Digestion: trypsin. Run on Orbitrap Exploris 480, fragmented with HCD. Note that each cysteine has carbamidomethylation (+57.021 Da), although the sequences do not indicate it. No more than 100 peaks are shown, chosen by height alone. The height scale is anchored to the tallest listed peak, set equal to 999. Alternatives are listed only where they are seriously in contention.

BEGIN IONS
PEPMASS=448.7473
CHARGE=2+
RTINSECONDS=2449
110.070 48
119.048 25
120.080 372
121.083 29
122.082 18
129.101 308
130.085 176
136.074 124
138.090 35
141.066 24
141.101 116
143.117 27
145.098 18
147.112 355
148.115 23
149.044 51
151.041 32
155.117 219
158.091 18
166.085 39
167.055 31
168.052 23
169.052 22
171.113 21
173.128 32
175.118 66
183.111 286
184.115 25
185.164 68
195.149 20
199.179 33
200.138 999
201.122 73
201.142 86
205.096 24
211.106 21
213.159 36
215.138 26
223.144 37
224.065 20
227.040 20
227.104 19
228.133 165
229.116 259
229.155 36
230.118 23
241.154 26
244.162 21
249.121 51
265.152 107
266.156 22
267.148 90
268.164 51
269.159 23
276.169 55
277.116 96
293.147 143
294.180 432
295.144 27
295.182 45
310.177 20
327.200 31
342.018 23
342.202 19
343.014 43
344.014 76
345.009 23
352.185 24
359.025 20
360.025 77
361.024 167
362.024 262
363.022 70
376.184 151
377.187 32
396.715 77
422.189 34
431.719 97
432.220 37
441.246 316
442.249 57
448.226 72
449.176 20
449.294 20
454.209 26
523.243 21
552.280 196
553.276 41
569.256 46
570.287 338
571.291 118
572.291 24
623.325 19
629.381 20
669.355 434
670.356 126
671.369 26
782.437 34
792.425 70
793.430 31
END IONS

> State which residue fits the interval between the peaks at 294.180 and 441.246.
The difference is 147.066, which corresponds to phenylalanine (F), residue mass 147.068.

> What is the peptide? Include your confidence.
NLVEFFK
Match confidence: 0.99

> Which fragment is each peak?
147.112: y1; 294.180: y2; 441.246: y3; 570.287: y4; 669.355: y5; 782.437: y6; 228.133: b2; 327.200: b3; 129.101: y1-H2O; 130.085: y1-NH3; 276.169: y2-H2O; 552.280: y4-H2O; 211.106: b2-NH3; 310.177: b3-NH3; 200.138: a2; 185.164: internal LV-CO; 201.122: internal VE-CO; 213.159: internal LV; 229.116: internal VE; 249.121: internal EF-CO; 267.148: internal FF-CO; 277.116: internal EF; 295.144: internal FF; 342.202: internal LVE; 376.184: internal VEF; 120.080: imm F; 121.083: imm F isotope; 148.115: y1 isotope; 201.142: a2 isotope; 230.118: internal VE isotope; 295.182: y2 isotope; 377.187: internal VEF isotope; 442.249: y3 isotope; 571.291: y4 isotope; 572.291: y4 2nd isotope; 670.356: y5 isotope

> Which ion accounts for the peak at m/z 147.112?
m/z 147.112 represents y1, namely the last residue (K), charge 1+.

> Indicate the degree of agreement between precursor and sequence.
-0.3 ppm, based on a calculated m/z of 448.7475.

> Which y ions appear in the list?
y1, y2, y3, y4, y5 and y6.

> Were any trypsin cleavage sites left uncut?
It has none.